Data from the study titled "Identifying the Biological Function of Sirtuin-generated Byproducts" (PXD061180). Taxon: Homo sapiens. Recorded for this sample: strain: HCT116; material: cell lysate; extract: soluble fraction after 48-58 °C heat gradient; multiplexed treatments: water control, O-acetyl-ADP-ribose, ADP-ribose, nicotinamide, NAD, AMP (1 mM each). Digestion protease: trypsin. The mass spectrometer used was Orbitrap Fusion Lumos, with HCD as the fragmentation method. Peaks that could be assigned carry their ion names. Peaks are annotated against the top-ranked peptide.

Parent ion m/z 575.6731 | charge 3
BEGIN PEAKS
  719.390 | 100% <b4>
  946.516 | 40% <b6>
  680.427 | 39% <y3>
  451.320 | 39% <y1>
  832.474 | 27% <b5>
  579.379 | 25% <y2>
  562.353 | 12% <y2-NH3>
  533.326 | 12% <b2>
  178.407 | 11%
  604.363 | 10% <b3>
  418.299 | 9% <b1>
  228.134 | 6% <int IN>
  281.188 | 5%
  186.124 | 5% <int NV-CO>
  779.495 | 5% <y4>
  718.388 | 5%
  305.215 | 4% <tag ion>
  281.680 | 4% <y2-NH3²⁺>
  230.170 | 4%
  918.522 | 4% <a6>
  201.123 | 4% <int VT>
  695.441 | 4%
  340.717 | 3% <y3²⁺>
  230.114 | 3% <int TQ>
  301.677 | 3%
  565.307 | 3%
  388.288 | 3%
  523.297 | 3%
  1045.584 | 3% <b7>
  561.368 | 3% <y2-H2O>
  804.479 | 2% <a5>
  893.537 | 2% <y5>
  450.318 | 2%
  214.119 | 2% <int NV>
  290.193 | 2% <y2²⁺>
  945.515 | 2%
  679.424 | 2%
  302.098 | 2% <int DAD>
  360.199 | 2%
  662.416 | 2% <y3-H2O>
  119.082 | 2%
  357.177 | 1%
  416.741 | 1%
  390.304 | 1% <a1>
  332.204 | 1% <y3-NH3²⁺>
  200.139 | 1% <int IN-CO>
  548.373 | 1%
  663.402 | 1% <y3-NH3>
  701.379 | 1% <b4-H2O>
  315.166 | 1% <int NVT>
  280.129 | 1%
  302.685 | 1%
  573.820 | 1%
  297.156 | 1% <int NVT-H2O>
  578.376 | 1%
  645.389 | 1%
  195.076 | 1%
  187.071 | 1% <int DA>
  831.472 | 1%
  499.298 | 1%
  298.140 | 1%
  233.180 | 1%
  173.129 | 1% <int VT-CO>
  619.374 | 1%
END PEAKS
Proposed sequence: [TMTpro]-IDADINVTQK[TMTpro] [99%]
Modified residues: a TMTpro tag on the N-terminus and a TMTpro tag on K10
Molecular formula: C63[13C]14H131N15[15N]4O24
Mass error: +0.5 ppm
Intensity explained: 85%
Source protein: Isoform 2 of Rab-like protein 2A (RABL2A, Q9UBK7-2)
Location: 135-144
Measured neutral mass: 1723.997 Da
Residues whose order the peaks leave open: none